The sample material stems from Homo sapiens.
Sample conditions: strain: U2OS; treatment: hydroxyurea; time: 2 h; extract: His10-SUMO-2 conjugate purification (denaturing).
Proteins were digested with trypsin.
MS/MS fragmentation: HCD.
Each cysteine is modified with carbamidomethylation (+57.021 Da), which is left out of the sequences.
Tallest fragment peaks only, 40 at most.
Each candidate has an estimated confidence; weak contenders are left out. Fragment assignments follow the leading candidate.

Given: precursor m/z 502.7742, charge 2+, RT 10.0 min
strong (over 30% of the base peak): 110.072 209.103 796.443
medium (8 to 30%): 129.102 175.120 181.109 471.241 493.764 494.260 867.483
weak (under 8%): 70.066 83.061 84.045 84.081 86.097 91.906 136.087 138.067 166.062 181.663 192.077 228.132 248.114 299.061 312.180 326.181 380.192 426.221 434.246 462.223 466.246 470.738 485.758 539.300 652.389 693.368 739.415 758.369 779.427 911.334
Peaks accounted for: 175.12 is y1 +R | 312.18 is y2 +H | 426.22 is y3 +N | 539.30 is y4 +L | 652.39 is y5 +L | 739.42 is y6 +S | 796.44 is y7 +G | 867.48 is y8 +A | 434.25 is y8²⁺ | 209.10 is b2 +HA | 466.25 is b5 +GSL | 693.37 is b7 +LN | 779.43 is y7-NH3 | 248.11 is b3-H2O | 181.11 is a2 | 493.76 is p-H2O²⁺ | 494.26 is p-NH3²⁺ | 228.13 is int LN | 86.10 is L/I immonium | 110.07 is H immonium
Match: HAGSLLNHR (50%) or HAGSLINHR (50%)
Neutral mass: 1003.534 Da